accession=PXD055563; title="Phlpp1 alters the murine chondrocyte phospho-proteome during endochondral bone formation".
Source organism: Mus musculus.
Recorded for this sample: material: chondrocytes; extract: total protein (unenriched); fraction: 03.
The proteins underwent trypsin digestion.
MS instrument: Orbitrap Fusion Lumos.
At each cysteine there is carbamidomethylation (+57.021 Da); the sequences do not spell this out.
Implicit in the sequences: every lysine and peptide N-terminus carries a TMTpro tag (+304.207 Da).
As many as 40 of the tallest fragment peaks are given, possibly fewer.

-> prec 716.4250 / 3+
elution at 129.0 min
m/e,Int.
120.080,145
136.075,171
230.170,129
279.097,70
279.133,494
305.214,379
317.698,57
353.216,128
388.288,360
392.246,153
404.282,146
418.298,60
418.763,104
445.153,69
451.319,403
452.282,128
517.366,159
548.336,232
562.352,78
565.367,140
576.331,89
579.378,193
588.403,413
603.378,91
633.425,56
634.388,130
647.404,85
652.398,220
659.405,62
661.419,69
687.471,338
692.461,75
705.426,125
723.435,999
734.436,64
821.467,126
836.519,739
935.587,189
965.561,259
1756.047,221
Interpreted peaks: 279.133 (y_2) | 452.282 (b_1) | 565.367 (b_2) | 652.398 (b_3) | 723.435 (b_4) | 836.519 (b_5) | 935.587 (b_6) | 1756.047 (b_11) | 634.388 (b_3-H2O) | 705.426 (b_4-H2O) | 548.336 (internal-DK) | 647.404 (internal-VDK) | 661.419 (internal-DKI) | 734.436 (internal-SVDK) | 120.080 (imm(F)) | 136.075 (imm(Y)) | 305.214 (intact tag)
Best candidate: FLSAIVSSVDKIPY [0.99]
Monoisotopic mass: 2146.2535 Da
Error: -0.1 ppm
Intensity explained: 56%
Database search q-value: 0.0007
Protein: Ras GTPase-activating-like protein IQGAP1 (Iqgap1, Q9JKF1)
Residues: 1145-1158
Cleavage: one end was not made by the enzyme
Residues whose order the peaks leave open: S7-K11, P13-Y14